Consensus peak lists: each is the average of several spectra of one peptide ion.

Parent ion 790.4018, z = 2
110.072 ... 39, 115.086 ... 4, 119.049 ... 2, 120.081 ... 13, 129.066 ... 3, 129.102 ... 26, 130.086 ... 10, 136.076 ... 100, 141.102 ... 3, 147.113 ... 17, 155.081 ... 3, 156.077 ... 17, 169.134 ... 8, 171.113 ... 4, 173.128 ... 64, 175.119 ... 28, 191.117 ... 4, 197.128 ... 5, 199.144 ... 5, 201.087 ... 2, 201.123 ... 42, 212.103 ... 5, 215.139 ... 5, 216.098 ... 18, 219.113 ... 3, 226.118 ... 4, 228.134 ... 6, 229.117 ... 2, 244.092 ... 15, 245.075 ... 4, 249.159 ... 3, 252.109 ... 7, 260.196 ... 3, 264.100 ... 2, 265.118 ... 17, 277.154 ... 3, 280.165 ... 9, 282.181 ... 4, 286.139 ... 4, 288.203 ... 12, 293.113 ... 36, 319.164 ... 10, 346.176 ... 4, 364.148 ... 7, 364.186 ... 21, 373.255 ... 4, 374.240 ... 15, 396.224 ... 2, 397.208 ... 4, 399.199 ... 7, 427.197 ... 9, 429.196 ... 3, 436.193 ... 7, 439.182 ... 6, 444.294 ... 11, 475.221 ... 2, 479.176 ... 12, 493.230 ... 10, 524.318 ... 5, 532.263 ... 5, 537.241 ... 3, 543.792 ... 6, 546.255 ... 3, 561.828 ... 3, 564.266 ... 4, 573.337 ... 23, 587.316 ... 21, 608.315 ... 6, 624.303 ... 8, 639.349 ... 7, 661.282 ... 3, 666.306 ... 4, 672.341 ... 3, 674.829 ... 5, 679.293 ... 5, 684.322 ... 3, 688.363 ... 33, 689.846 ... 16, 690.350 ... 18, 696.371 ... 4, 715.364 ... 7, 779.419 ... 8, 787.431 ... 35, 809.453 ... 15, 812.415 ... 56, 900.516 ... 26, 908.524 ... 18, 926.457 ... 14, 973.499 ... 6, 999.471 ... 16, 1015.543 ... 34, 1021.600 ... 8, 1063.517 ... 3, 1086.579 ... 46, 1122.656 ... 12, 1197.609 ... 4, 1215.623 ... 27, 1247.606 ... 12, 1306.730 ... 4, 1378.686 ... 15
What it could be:
1. SLYEADLVDEAK(pam)R - 0.99
Modifications: propionamide on K12
Monoisotopic mass: 1578.7890 Da
From protein: Phosphoglycerate kinase (pgk, P0A799)
Position in protein: 232-244
Fragment ions: 175.12 -> y1 | 690.35 -> y11²⁺ | 201.12 -> b2 | 364.19 -> b3 | 493.23 -> b4 | 564.27 -> b5 | 679.29 -> b6 | 346.18 -> b3-H2O | 475.22 -> b4-H2O | 546.26 -> b5-H2O | 661.28 -> b6-H2O | 173.13 -> a2 | 364.15 -> internal YEA | 429.20 -> internal EADL | 479.18 -> internal YEAD | 136.08 -> Y immonium

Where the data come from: The biological material was derived from Escherichia coli. The experiment used HCD for fragmentation.